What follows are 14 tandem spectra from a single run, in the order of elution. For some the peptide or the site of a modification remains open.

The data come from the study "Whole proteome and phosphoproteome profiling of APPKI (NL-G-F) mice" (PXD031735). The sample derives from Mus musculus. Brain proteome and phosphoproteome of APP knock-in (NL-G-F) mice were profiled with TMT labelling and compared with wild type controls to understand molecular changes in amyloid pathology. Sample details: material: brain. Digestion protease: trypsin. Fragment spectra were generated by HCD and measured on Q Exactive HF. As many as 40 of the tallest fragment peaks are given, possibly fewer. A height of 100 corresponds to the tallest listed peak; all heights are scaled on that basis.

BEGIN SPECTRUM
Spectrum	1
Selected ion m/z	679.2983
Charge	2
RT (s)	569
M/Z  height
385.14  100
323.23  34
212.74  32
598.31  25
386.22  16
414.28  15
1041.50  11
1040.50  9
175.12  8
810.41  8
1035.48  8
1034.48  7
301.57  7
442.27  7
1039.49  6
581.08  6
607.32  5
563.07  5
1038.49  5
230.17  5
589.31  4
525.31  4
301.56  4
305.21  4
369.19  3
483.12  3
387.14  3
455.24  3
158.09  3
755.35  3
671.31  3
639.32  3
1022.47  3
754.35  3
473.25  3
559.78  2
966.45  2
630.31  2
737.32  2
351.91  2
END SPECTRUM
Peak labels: 175.12 is y1; 386.22 is y3; 442.27 is b1; 589.31 is b2; 158.09 is y1-NH3; 369.19 is y3-NH3; 455.24 is y4-H3PO4; 671.31 is y6-H3PO4; 525.31 is b2-CH4SO; 414.28 is a1; 630.31 is prec-H3PO4++; 305.21 is intact tag
Putative peptide: [+304.2071]-HM[+15.9949]SES[+79.9663]PNR, 55% / [+304.2071]-HM[+15.9949]S[+79.9663]ESPNR, 40%
The doubt is over which residue is modified.
From protein: Peptidyl-prolyl cis-trans isomerase G (Ppig, A2AR02)

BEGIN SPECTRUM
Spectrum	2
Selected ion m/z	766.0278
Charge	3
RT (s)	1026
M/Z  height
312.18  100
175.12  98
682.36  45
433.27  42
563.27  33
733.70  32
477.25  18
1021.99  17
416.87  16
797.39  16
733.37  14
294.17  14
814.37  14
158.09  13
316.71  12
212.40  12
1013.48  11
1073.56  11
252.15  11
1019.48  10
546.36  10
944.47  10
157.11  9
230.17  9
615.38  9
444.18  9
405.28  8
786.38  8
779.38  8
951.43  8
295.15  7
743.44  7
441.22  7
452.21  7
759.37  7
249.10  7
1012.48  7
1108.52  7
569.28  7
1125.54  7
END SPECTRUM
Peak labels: 175.12 is y1; 312.18 is y2; 441.22 is y3; 569.28 is y4; 682.36 is y5; 797.39 is y6; 477.25 is y7++; 1125.54 is y9; 563.27 is y9++; 433.27 is b1; 546.36 is b2; 157.11 is y1-H2O; 158.09 is y1-NH3; 294.17 is y2-H2O; 295.15 is y2-NH3; 779.38 is y6-H2O; 1108.52 is y9-NH3; 615.38 is b3-H3PO4; 743.44 is b4-H3PO4; 1073.56 is b7-H3PO4; 405.28 is a1; 733.37 is prec-H3PO4+++; 444.18 is internal DGDR; 733.70 is prec-H3PO4+++ iso1
Putative peptide: [+304.2071]-QLS[+79.9663]QQSDGDRDLQEHR, 85% / [+304.2071]-QLSQQS[+79.9663]DGDRDLQEHR, 15%
The doubt is over which residue is modified.
Mass error: +2.2 ppm | Matched intensity: 76% | From protein: Exocyst complex component 8 (Exoc8, Q6PGF7) | Order taken from the database: S3-D7, G8-D9

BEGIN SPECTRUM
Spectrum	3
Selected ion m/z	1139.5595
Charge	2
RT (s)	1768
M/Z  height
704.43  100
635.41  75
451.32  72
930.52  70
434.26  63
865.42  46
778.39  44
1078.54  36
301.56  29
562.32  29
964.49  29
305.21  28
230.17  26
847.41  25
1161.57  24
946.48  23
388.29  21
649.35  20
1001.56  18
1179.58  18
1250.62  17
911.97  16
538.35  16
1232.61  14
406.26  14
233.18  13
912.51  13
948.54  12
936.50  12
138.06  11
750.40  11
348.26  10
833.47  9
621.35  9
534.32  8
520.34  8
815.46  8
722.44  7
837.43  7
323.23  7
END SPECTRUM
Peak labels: 451.32 is y1; 538.35 is y2; 635.41 is y3; 434.26 is b1; 562.32 is b2; 649.35 is b3; 778.39 is b4; 865.42 is b5; 964.49 is b6; 1078.54 is b7; 1179.58 is b8; 1250.62 is b9; 520.34 is y2-H2O; 704.43 is y4-H3PO4; 833.47 is y5-H3PO4; 930.52 is y6-H3PO4; 1001.56 is y7-H3PO4; 847.41 is b5-H2O; 946.48 is b6-H2O; 1161.57 is b8-H2O; 1232.61 is b9-H2O; 406.26 is a1; 534.32 is a2; 621.35 is a3; 750.40 is a4; 837.43 is a5; 936.50 is a6; 305.21 is intact tag
Putative peptide: [+304.2071]-EQSESVNTAPES[+79.9663]PSK[+304.2071], 99%
Mass error: +0.9 ppm | Matched intensity: 83% | From protein: BRCA1-associated protein (Brap, Q99MP8) | Order taken from the database: P10-S12

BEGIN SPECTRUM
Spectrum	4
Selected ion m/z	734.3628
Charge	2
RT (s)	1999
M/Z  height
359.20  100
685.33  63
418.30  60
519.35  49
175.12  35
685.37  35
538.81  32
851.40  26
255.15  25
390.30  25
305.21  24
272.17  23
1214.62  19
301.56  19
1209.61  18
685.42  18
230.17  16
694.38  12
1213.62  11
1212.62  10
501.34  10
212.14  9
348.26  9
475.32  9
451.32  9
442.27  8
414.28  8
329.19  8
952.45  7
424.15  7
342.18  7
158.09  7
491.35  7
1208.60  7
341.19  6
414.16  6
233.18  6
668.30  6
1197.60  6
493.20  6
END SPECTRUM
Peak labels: 175.12 is y1; 272.17 is y2; 359.20 is y3; 685.33 is y6; 418.30 is b1; 519.35 is b2; 158.09 is y1-NH3; 255.15 is y2-NH3; 341.19 is y3-H2O; 342.18 is y3-NH3; 668.30 is y6-NH3; 851.40 is y8-H3PO4; 952.45 is y9-H3PO4; 501.34 is b2-H2O; 685.42 is b4-H3PO4; 390.30 is a1; 491.35 is a2; 685.37 is prec-H3PO4++; 414.16 is internal PNDS; 305.21 is intact tag
Putative peptide: [+304.2071]-LTPS[+79.9663]PNDSPR, 99%
Mass error: +1.3 ppm | Matched intensity: 70% | From protein: T-box brain protein 1 (Tbr1, Q64336) | Order taken from the database: P3-S4, P5-D7

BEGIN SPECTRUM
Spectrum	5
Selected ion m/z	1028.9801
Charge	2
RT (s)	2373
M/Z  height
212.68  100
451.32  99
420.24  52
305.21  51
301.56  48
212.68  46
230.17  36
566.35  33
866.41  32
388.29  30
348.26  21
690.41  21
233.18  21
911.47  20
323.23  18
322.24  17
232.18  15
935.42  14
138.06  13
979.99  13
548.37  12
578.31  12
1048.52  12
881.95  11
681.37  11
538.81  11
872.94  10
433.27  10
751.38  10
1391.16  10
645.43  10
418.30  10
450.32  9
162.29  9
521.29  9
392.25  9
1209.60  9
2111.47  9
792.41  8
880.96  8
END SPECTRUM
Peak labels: 451.32 is y1; 566.35 is y2; 681.37 is y3; 911.47 is y5; 420.24 is b1; 521.29 is b2; 751.38 is b4; 866.41 is b5; 792.41 is y4-H2O; 935.42 is b6-H3PO4; 1048.52 is b7-H3PO4; 392.25 is a1; 979.99 is prec-H3PO4++; 305.21 is intact tag
Putative peptide: [+304.2071]-DTTEDS[+79.9663]ITEDDK[+304.2071], 99%
Mass error: +3.6 ppm | Matched intensity: 41% | Order taken from the database: T3-E4, S6-I7, T8-E9

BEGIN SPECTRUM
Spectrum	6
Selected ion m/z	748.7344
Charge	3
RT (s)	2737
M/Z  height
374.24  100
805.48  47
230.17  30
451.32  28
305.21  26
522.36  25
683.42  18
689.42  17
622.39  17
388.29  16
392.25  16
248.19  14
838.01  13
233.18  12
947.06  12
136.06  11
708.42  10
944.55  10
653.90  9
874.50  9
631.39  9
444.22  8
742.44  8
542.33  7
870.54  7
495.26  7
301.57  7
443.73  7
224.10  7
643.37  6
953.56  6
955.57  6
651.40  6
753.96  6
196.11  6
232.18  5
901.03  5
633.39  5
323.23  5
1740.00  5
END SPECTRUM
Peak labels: 451.32 is y1; 522.36 is y2; 651.40 is y3; 708.42 is y4; 805.48 is y5; 633.39 is y3-H2O; 874.50 is y6-H3PO4; 653.90 is y7-H3PO4++; 753.96 is y9-H3PO4++; 838.01 is y11-H3PO4++; 542.33 is b3-H3PO4; 643.37 is b4-H3PO4; 742.44 is b5-H3PO4; 444.22 is a1; 305.21 is intact tag
Putative peptide: [+304.2071]-S[+79.9663]PATVK[+304.2071]S[+79.9663]PGEAK[+304.2071], 99%
Mass error: +1.3 ppm | Matched intensity: 37% | From protein: Neurofilament heavy polypeptide (Nefh, P19246) | Order taken from the database: S1-S7

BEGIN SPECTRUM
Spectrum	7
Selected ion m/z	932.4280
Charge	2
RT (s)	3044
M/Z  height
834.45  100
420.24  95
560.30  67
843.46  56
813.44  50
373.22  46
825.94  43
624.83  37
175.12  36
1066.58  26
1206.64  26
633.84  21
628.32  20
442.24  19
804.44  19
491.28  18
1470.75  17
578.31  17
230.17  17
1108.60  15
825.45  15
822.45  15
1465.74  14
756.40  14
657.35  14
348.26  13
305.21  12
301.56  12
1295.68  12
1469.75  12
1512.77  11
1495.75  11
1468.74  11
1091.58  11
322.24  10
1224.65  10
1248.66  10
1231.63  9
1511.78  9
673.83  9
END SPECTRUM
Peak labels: 175.12 is y1; 373.22 is y3; 420.24 is b1; 491.28 is b2; 442.24 is y4-H3PO4; 628.32 is y5-H3PO4; 1108.60 is y9-H3PO4; 673.83 is y11-H3PO4++; 560.30 is b3-H3PO4; 657.35 is b4-H3PO4; 305.21 is intact tag
Putative peptide: [+304.2071]-DAS[+79.9663]PINRWS[+79.9663]PTR, 98%
Mass error: +0.7 ppm | Matched intensity: 36% | Order taken from the database: S3-S9, P10-T11

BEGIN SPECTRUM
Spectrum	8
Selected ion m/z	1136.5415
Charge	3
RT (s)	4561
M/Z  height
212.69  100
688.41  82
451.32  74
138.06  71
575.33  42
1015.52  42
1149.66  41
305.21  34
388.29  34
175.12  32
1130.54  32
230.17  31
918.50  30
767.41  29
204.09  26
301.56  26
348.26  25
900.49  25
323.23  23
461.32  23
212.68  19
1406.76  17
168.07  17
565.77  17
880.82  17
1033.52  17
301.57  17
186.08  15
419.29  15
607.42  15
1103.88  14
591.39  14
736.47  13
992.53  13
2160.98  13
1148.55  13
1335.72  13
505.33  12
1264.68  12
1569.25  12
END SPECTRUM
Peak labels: 451.32 is y1; 607.42 is y2; 736.47 is y3; 1149.66 is y7; 575.33 is y7++; 1264.68 is y8; 1335.72 is y9; 1406.76 is y10; 461.32 is b1; 688.41 is b4-H3PO4; 900.49 is b6-H3PO4; 1015.52 is b7-H3PO4; 565.77 is b8-H3PO4++; 2160.98 is b18-H3PO4; 591.39 is a3; 1103.88 is prec-H3PO4+++; 1130.54 is prec-H2O+++; 305.21 is intact tag
Putative peptide: [+304.2071]-RSAS[+79.9663]PDDDLGSSNWEAADLGNEERK[+304.2071], 60% / [+304.2071]-RSASPDDDLGSS[+79.9663]NWEAADLGNEERK[+304.2071], 15% / [+304.2071]-RSASPDDDLGS[+79.9663]SNWEAADLGNEERK[+304.2071], 15% / [+304.2071]-RS[+79.9663]ASPDDDLGSSNWEAADLGNEERK[+304.2071], 5%
The doubt is over which residue is modified.
From protein: Small acidic protein (Smap, Q9R0P4)

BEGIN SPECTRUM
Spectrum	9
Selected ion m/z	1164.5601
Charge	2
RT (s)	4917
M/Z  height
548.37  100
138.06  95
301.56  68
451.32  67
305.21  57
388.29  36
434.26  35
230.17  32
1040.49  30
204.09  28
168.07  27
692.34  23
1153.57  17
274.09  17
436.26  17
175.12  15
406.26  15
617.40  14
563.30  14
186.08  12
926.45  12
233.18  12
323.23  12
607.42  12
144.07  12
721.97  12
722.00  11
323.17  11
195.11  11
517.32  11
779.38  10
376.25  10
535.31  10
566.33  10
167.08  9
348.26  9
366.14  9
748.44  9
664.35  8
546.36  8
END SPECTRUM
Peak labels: 451.32 is y1; 548.37 is y2; 434.26 is b1; 563.30 is b2; 692.34 is b3; 779.38 is b4; 926.45 is b5; 1040.49 is b6; 1153.57 is b7; 617.40 is y3-H3PO4; 748.44 is y4-H3PO4; 406.26 is a1; 535.31 is a2; 664.35 is a3; 305.21 is intact tag
Putative peptide: [+304.2071]-EEESFNIQNSMS[+79.9663]PK[+304.2071], 99%
Mass error: +2.3 ppm | Matched intensity: 45% | From protein: Chondroitin sulfate proteoglycan 5 (Cspg5, Q71M36) | Order taken from the database: Q8-S12

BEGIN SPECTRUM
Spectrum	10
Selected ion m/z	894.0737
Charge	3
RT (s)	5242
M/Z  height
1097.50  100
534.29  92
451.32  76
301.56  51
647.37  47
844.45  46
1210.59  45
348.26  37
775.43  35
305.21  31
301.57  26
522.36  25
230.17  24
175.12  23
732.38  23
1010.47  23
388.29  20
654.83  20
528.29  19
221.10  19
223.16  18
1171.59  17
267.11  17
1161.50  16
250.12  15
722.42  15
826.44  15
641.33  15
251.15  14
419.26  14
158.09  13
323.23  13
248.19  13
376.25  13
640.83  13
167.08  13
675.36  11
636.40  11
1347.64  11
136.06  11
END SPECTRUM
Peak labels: 175.12 is y1; 1161.50 is y11; 419.26 is b1; 534.29 is b2; 647.37 is b3; 775.43 is b4; 158.09 is y1-NH3; 528.29 is y6-CH4SO; 675.36 is y7-CH4SO; 732.38 is y8-CH4SO; 1010.47 is y10-CH4SO; 1097.50 is y11-CH4SO; 1210.59 is y12-CH4SO; 1347.64 is y13-CH4SO; 844.45 is b5-H3PO4; 1171.59 is b8-H3PO4; 654.83 is b9-H3PO4++; 305.21 is intact tag
Putative peptide: [+304.2071]-NDLQS[+79.9663]PTEHISDYGFGGVM[+15.9949]GR, 85%
Mass error: +1.2 ppm | Matched intensity: 55% | From protein: SLIT-ROBO Rho GTPase-activating protein 3 (Srgap3, Q812A2) | Order taken from the database: S5-I10, S11-G20

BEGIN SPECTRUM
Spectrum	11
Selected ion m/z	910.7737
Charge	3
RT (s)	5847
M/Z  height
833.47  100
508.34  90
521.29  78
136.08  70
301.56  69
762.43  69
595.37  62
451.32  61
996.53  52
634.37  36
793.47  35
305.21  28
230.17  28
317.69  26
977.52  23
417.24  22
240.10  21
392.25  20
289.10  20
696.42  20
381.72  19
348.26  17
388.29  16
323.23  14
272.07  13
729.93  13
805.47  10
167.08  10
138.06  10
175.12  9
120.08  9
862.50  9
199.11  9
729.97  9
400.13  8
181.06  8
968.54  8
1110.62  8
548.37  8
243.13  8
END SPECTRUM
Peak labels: 451.32 is y1; 508.34 is y2; 595.37 is y3; 696.42 is y4; 793.47 is y5; 392.25 is b1; 521.29 is b2; 634.37 is b3; 762.43 is b4; 833.47 is b5; 996.53 is b6; 862.50 is y6-H3PO4; 977.52 is y7-H3PO4; 805.47 is a5; 968.54 is a6; 199.11 is internal PT; 243.13 is internal EL; 136.08 is Y immonium; 305.21 is intact tag
Putative peptide: [+304.2071]-SELQAYIEQC[+58.0055]QDS[+79.9663]PTSGK[+304.2071], 90%
From protein: Mucolipin-1 (Mcoln1, Q99J21)

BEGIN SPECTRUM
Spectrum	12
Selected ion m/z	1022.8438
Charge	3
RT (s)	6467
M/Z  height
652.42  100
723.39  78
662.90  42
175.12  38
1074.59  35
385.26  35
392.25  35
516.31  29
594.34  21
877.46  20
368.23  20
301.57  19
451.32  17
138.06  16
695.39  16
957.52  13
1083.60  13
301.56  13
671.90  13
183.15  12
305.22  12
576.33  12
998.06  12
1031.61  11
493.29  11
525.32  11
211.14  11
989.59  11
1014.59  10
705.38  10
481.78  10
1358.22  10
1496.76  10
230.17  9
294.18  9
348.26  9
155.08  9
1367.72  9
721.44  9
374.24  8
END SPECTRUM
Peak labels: 175.12 is y1; 385.26 is y3; 652.42 is y6; 392.25 is b1; 493.29 is b2; 594.34 is b3; 723.39 is b4; 877.46 is b6; 368.23 is y3-NH3; 721.44 is y7-H3PO4; 1031.61 is y10-H3PO4; 516.31 is y10-H3PO4++; 662.90 is y13-H3PO4++; 576.33 is b3-H2O; 705.38 is b4-H2O; 695.39 is a4; 155.08 is internal PG; 183.15 is internal LP-CO; 211.14 is internal LP; 294.18 is internal PPV; 305.22 is intact tag
Putative peptide: [+304.2071]-STTEPGPPGYSVS[+79.9663]PPVPGRS[+79.9663]PGLPIR, 60% / [+304.2071]-STTEPGPPGYS[+79.9663]VSPPVPGRS[+79.9663]PGLPIR, 15% / [+304.2071]-STTEPGPPGY[+79.9663]SVSPPVPGRS[+79.9663]PGLPIR, 10%
The doubt is over which residue is modified.
From protein: Hepatic and glial cell adhesion molecule (Hepacam, Q640R3)

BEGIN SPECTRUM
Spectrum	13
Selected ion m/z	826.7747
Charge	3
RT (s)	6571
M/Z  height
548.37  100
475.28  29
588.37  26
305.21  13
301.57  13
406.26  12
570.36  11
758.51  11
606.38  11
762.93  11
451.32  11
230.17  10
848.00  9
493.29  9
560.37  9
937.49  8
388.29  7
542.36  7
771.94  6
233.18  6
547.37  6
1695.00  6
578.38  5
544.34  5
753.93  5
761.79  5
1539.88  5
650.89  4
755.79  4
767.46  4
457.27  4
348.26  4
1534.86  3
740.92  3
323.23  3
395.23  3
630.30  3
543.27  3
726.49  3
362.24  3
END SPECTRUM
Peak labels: 451.32 is y1; 548.37 is y2; 758.51 is y4; 406.26 is b1; 493.29 is b2; 606.38 is b3; 650.89 is y9-H3PO4++; 475.28 is b2-H2O; 588.37 is b3-H2O; 578.38 is a3; 395.23 is internal SLPP; 305.21 is intact tag
Putative peptide: [+304.2071]-TSLPPIS[+79.9663]PGRYS[+79.9663]PIPK[+304.2071], 85%
Mass error: +1.7 ppm | Matched intensity: 59% | From protein: Disks large homolog 2 (Dlg2, Q91XM9) | Order taken from the database: P4-S12, P13-I14

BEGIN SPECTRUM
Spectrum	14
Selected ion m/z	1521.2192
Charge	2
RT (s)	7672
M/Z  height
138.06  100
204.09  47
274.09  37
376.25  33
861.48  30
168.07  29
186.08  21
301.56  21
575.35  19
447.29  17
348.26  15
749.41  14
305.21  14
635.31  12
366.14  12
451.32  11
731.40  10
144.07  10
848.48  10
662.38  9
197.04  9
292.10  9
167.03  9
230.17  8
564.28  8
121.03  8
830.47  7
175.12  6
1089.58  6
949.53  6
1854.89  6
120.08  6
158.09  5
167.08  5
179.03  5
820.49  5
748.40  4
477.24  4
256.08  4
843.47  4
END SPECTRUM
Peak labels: 175.12 is y1; 477.24 is y4; 564.28 is y5; 635.31 is y6; 748.40 is y7; 861.48 is y8; 1854.89 is y16; 376.25 is b1; 447.29 is b2; 575.35 is b3; 662.38 is b4; 749.41 is b5; 848.48 is b6; 949.53 is b7; 158.09 is y1-NH3; 843.47 is y8-H2O; 731.40 is b5-H2O; 830.47 is b6-H2O; 1089.58 is b9-H3PO4; 348.26 is a1; 820.49 is a6; 120.08 is F immonium; 305.21 is intact tag
Putative peptide: [+304.2071]-AAQSSVTAS[+79.9663]PQTEEFFDLIASSQSR, 90%
Mass error: -3.7 ppm | Matched intensity: 42% | From protein: G-protein-signaling modulator 1 (Gpsm1, Q6IR34) | Order taken from the database: A8-S9, P10-D17, S22-S24